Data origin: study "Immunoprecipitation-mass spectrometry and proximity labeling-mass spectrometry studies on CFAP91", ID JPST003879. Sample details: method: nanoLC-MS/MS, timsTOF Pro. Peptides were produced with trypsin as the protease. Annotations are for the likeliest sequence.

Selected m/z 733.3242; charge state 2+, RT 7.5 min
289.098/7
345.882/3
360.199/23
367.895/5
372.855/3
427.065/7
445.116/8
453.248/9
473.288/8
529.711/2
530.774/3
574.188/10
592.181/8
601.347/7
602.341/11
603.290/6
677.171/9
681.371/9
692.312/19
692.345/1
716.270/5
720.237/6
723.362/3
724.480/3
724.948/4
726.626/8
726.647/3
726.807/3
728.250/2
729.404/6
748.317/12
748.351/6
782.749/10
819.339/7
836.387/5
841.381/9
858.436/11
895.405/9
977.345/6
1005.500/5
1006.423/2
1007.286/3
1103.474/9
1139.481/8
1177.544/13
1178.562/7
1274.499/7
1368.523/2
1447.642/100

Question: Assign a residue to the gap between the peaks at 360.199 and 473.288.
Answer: Between the peaks lies a gap of 113.089, matching leucine or isoleucine (L/I), for which the residue mass is 113.084.

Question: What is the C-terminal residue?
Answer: R = arginine.

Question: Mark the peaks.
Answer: b2 289.10 | y3 360.20 | y4 473.29 | y5 601.35 | b6-NH3 720.24 | y6 729.40 | y7 858.44 | y8 1005.50 | y10 1177.54 | b11-NH3 1274.50

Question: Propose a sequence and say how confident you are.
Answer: QC[+57.0215]GDFEQQLANR
ID confidence: 0.99
Could also be: none

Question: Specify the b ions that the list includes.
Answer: b2.

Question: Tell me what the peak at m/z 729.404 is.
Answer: It is y6 at m/z 729.404: the last 6 residues (QQLANR), charge 1+.